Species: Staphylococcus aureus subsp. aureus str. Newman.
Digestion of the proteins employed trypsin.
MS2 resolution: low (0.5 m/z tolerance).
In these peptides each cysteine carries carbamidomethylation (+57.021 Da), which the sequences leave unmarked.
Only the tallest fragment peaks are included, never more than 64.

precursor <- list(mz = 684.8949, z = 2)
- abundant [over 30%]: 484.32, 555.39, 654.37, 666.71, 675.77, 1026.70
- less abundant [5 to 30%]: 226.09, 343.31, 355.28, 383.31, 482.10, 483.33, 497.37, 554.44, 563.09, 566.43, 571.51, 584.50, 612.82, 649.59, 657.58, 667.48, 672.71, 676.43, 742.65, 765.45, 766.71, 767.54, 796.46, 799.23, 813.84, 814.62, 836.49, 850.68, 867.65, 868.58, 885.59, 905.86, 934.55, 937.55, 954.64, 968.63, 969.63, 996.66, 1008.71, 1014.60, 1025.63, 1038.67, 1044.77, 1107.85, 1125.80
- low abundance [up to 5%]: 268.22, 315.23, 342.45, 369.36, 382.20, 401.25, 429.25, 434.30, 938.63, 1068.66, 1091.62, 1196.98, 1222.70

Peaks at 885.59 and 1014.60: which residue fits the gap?
The gap equals 129.01 and corresponds to glutamate (E), which has a residue mass of 129.04.

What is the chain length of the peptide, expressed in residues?
14 residues long.

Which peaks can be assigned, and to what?
355.28 (y(3)) | 484.32 (y(4)) | 555.39 (y(5)) | 654.37 (y(6)) | 767.54 (y(7)) | 868.58 (y(8)) | 969.63 (y(9)) | 1026.70 (y(10)) | 1125.80 (y(11)) | 612.82 (y(12)++) | 343.31 (b(4)) | 885.59 (b(10)) | 1014.60 (b(11)) | 850.68 (y(8)-H2O) | 1008.71 (y(10)-H2O) | 1107.85 (y(11)-H2O) | 554.44 (y(11)-H2O++) | 226.09 (b(3)-H2O) | 382.20 (b(5)-H2O) | 483.33 (b(6)-H2O) | 796.46 (b(9)-H2O) | 996.66 (b(11)-H2O) | 315.23 (a(4)) | 675.77 (parent-H2O++)

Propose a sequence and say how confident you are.
1) GSVVGTTLVAETVK[Label:13C(6)15N(2)] [secure]

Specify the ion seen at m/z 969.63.
The signal at m/z 969.63 is annotated y(9): the last 9 residues (TTLVAETVK), charge 1+.